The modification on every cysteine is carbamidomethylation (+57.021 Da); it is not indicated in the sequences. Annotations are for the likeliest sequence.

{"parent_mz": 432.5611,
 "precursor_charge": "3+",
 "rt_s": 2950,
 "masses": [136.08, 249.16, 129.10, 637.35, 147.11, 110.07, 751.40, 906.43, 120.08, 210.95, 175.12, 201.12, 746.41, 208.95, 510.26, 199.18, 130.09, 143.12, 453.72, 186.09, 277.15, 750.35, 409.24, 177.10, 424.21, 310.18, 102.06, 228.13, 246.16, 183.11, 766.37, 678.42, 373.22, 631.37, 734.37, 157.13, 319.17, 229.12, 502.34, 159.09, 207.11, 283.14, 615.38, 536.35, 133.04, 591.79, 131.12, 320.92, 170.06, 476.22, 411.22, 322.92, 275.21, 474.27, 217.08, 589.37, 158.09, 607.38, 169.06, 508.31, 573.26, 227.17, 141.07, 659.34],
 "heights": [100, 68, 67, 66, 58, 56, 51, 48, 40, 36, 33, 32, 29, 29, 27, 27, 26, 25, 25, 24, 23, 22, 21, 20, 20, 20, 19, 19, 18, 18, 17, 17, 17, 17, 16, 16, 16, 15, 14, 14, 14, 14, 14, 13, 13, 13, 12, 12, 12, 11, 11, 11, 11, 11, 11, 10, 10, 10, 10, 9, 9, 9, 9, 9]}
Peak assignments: 102.06 E immonium; 129.10 y1-H2O; 130.09 y1-NH3; 133.04 C(cam) immonium; 136.08 Y immonium; 147.11 y1; 228.13 int(AGV); 249.16 a2; 275.21 y2; 277.15 b2; 453.72 y8^2; 502.34 y5; 510.26 y9^2; 591.79 y10^2; 631.37 y6; 746.41 y7; 906.43 y8
Best candidate: IYLCDEAGVKK (99%)
Modifications: only the fixed ones
Elemental formula: C57H94N14O18S
Precursor error: +1.8 ppm
Cleavages seen: 8 of 10
Observed mass: 1294.661 Da

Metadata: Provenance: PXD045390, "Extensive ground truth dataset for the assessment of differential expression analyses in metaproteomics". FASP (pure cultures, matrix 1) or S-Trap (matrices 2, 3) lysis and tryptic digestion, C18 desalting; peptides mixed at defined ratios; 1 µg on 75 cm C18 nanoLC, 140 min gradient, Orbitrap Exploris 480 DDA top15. Protease: trypsin. Fragmentation by HCD; spectra measured on Orbitrap Exploris 480.